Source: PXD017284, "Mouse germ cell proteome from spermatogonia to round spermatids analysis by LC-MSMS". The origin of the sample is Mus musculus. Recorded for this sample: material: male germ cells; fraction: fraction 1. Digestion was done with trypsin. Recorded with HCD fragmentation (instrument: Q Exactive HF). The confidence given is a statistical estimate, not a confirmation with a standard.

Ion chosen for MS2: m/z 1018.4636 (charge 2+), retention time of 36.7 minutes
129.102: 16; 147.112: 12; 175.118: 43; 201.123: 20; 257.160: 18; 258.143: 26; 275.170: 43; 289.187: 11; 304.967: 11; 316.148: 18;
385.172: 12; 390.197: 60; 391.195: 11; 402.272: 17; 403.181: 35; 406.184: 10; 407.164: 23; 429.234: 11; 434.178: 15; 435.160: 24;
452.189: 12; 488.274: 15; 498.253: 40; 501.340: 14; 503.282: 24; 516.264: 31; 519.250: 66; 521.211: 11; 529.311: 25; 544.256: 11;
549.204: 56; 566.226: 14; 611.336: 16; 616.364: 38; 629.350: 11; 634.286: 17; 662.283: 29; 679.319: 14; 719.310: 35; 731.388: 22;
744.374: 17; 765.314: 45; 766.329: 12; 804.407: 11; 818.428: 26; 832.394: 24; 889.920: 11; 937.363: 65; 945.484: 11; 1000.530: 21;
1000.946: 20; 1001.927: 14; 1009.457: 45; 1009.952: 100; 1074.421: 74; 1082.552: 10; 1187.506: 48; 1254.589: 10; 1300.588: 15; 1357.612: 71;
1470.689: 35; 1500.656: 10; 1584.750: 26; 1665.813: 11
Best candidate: QEGHNLGLLHGDMDQSER (firm, 99%)
Calculated monoisotopic mass: 2034.9178 Da | Share of listed intensity explained: 56% | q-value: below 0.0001 | Protein match: ATP-dependent RNA helicase DDX42 (Ddx42, Q810A7) | Residues: 520-537 | Precursor neutral mass: 2034.913 Da
Annotated peaks: 175.118 is y1, 391.195 is y3, 519.250 is y4, 634.286 is y5, 765.314 is y6, 937.363 is y8, 1074.421 is y9, 1187.506 is y10, 1300.588 is y11, 1357.612 is y12, 1470.689 is y13, 1584.750 is y14, 889.920 is y16^2, 452.189 is b4, 566.226 is b5, 679.319 is b6, 434.178 is b4-H2O, 435.160 is b4-NH3, 549.204 is b5-NH3, 662.283 is b6-NH3, 719.310 is b7-NH3, 832.394 is b8-NH3, 945.484 is b9-NH3, 1082.552 is b10-NH3, 1254.589 is b12-NH3, 1500.656 is b14-NH3, 1009.457 is prec-H2O^2, 1009.952 is prec-NH3^2